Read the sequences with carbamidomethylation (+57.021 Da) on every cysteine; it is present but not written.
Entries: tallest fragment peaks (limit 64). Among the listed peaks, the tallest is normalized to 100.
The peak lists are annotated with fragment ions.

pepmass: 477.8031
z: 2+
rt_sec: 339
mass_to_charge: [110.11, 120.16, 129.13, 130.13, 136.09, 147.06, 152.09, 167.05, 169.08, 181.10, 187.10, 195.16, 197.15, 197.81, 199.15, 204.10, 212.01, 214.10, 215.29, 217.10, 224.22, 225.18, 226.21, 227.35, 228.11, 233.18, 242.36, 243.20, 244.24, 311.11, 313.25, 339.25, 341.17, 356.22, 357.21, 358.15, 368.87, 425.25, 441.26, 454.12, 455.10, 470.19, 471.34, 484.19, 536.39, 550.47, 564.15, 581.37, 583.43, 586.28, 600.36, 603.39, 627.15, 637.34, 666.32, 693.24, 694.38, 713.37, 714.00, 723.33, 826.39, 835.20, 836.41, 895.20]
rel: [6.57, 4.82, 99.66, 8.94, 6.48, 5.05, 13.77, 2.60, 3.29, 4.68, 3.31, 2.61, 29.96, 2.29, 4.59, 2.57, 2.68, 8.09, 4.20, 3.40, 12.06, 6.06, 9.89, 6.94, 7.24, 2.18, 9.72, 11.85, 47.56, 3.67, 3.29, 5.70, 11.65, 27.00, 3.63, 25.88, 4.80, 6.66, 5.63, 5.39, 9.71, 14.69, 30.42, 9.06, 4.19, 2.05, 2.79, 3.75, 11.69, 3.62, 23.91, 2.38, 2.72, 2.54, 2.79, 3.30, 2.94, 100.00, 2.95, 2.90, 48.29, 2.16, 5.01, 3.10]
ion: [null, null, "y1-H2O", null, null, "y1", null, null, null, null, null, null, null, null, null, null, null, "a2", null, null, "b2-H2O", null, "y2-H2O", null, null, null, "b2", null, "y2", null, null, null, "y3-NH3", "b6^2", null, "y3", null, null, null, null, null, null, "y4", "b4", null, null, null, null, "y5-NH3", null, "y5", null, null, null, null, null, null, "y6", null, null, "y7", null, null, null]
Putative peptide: KILEINPK
Confidence in the match: confident, 99%
Molecular formula: C44H79N11O12
Theoretical neutral mass: 953.5910 Da
Precursor mass error: +0.7 ppm
Cleavages seen: 7 of 7
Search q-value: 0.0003
Observed mass: 953.592 Da

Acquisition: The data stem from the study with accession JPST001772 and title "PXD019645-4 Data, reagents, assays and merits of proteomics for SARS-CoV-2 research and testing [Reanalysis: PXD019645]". Protein cleavage by trypsin. Which instrument? Orbitrap Fusion Lumos. MS2 resolution: low (0.5 m/z tolerance).